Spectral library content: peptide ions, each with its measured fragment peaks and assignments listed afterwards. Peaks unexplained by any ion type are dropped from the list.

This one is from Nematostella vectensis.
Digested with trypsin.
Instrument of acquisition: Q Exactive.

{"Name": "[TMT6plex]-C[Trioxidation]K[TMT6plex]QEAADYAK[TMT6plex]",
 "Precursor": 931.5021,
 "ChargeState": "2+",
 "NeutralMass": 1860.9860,
 "mz": [230.1692,1481.8301,610.3732,376.2743,995.5193,1252.6191,796.4361,866.4764,1124.5739,447.3109,1066.5564,725.3984,738.4175],
 "int": [100.0,73.1,42.2,35.1,22.6,19.4,17.8,17.2,16.9,15.9,14.8,13.8,11.3],
 "label": ["tag ion","y(9)","y(3)","y(1)","b(4)","b(7)","y(5)","b(3)","y(8)","y(2)","b(5)","y(4)","b(2)"]}
Est. probability: 90%